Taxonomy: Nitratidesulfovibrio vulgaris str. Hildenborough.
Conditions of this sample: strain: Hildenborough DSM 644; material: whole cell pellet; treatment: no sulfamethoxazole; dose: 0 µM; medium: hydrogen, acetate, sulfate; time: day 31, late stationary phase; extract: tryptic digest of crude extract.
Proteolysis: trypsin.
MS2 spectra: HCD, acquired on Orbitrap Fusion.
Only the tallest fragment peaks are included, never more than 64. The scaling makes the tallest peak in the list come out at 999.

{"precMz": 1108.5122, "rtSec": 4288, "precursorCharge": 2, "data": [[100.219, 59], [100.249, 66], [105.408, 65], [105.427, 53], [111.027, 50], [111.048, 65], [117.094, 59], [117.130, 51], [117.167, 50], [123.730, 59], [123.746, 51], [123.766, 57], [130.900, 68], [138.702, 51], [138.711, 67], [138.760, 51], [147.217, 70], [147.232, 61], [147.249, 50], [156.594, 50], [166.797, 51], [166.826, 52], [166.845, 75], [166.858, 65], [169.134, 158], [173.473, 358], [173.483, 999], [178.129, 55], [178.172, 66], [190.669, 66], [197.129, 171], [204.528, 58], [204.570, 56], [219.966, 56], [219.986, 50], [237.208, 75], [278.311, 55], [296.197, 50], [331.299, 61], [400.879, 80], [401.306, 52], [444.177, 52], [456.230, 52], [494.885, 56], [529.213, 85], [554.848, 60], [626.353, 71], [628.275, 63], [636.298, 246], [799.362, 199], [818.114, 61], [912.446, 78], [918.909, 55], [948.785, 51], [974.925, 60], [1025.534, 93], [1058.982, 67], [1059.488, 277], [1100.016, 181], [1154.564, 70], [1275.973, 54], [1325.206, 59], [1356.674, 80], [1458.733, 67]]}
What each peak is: 636.298: y6, 799.362: y7, 912.446: y8, 1025.534: y9, 1154.564: y10, 1356.674: y12, 1058.982: y19^2, 197.129: b2, 296.197: b3, 456.230: b4, 628.275: b6, 169.134: a2, 1100.016: precursor-NH3^2, 529.213: int(PVC(+57.02)GD)
Assignment: VPVC(+57.02)GDMTTTELLYSESASR
Confidence in the match: very high, 99%
Mods: carbamidomethylation on C4 | Calculated monoisotopic mass: 2215.0137 Da | Explained intensity: 27% | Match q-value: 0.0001 | From protein: Phosphoribosylformylglycinamidine synthase subunit PurL (purL, Q726B8) | Location: 736-755 | Taxon: Nitratidesulfovibrio vulgaris | Neutral mass: 2215.010 Da